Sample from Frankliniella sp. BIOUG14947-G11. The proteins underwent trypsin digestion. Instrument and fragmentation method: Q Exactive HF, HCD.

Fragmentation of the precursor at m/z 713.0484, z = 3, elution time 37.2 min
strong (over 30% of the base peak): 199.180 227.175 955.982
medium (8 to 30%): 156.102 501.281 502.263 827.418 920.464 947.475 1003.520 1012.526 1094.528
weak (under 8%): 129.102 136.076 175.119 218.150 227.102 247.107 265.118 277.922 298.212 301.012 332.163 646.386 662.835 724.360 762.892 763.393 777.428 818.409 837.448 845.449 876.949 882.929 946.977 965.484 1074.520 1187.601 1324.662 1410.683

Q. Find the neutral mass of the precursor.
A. A neutral mass of 2136.123 Da follows from (m/z − 1.00728) × 3.

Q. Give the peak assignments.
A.
y2 218.150
y4 501.281
y7 845.449
y9 1074.520
y10 1187.601
y11 1324.662
y11++ 662.835
y12++ 762.892
y13++ 827.418
y14++ 876.949
y15++ 920.464
y16++ 955.982
y17++ 1012.526
b2 227.175
b3 298.212
y1-H2O 129.102
y13-H2O++ 818.409
y16-H2O++ 946.977
y16-NH3++ 947.475
y17-H2O++ 1003.520
a2 199.180
y12++ 13C 763.393

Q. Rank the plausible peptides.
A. IIASVEK[Lactyl]HLNDESKPWAK
Confidence in the match: probable, 90%

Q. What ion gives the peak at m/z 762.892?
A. That's y12++ at m/z 762.892, in other words the last 12 residues (KHLNDESKPWAK), charge 2+.

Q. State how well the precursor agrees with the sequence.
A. The deviation from the calculated m/z of 713.0478 is +0.9 ppm.

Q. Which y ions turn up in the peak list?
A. y2, y4, y7, y9, y10, y11, y12, y13, y14, y15, y16 and y17.

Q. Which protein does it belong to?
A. Receptor expression-enhancing protein (LOC113202657, A0A6J1S1V0, Frankliniella occidentalis), residues 5 to 22.